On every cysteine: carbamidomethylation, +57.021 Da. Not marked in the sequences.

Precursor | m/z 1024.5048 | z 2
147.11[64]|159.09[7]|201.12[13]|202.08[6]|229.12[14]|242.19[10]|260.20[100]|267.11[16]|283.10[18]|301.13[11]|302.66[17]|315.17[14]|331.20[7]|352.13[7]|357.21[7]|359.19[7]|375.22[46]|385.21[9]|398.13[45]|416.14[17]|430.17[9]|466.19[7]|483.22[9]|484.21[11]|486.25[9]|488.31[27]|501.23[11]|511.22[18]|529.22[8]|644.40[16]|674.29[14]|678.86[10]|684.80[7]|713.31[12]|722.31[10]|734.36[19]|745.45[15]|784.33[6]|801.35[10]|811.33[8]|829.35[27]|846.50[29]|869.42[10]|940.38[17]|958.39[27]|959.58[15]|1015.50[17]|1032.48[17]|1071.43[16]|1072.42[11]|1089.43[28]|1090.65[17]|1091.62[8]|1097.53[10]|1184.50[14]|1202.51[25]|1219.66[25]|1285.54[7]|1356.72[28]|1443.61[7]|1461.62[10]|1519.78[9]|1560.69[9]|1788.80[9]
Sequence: EGNDLYHEMITTGVIDLK
Confidence: 0.99
Modified residues: none; Elemental formula: C89H142N22O31S; Calculated monoisotopic mass: 2046.9932 Da; Error: +0.9 ppm; Protein: ATP synthase subunit beta (EmuJ_000752000, A0A068YCF1); Protein positions: 234-251; Protein's organism: Echinococcus multilocularis
Peak assignments: y1+ 147.11 | int DL-CO 201.12 | int DL 229.12 | y2-H2O+ 242.19 | y2+ 260.20 | int HE 267.11 | b3-H2O+ 283.10 | int YH 301.13 | y3-H2O+ 357.21 | int TTGV 359.19 | y3+ 375.22 | int GVID 385.21 | b4-H2O+ 398.13 | b4+ 416.14 | int YHE 430.17 | y4+ 488.31 | a5+ 501.23 | b5-H2O+ 511.22 | b5+ 529.22 | y6+ 644.40 | y12++ 678.86 | b13-H2O++ 722.31 | y7+ 745.45 | a7+ 801.35 | b7-H2O+ 811.33 | b7+ 829.35 | y8+ 846.50 | b8-H2O+ 940.38 | b8+ 958.39 | y9+ 959.58 | prec-H2O++ 1015.50 | b9+ 1089.43 | b10-H2O+ 1184.50 | b10+ 1202.51 | y11+ 1219.66 | b11-H2O+ 1285.54 | y12+ 1356.72 | b13-H2O+ 1443.61 | b13+ 1461.62 | y13+ 1519.78 | b14+ 1560.69 | b16+ 1788.80

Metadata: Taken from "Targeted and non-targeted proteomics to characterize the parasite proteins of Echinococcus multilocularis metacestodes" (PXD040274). Taxon: Echinococcus multilocularis. Conditions of this sample: material: metacestode vesicle tissue; method: nanoLC C18, Q Exactive, data-dependent label-free. Proteolysis: trypsin. Fragmentation mode: HCD.